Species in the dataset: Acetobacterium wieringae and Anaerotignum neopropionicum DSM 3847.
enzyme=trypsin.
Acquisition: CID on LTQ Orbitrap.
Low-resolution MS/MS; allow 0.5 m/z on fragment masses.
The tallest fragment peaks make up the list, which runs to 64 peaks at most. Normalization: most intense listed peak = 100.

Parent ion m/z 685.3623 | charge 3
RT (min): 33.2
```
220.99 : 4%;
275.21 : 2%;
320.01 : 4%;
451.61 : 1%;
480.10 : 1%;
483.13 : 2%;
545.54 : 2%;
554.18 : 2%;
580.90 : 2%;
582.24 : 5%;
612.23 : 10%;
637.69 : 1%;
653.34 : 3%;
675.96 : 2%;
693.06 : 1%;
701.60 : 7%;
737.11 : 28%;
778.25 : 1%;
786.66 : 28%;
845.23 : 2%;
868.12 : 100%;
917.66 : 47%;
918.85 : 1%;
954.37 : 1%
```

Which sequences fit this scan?
#1 GYVYVAQIAMGADKNQVVK (secure)

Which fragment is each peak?
- 580.90: y11++
- 701.60: y13++ +QI
- 737.11: y14++ +A
- 786.66: y15++ +V
- 868.12: y16++ +Y
- 917.66: y17++ +V
- 612.23: y17+++
- 220.99: b2+ +GY
- 320.01: b3+ +V
- 483.13: b4+ +Y
- 582.24: b5+ +V
- 653.34: b6+ +A

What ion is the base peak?
The signal at m/z 868.12 is annotated y16++: the last 16 residues (YVAQIAMGADKNQVVK), charge 2+.

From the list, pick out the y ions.
y11, y13, y14, y15, y16 and y17.

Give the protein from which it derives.
Pyruvate:ferredoxin oxidoreductase (nifJ_3, A0A136WEC6, Anaerotignum neopropionicum), residues 1039 to 1057.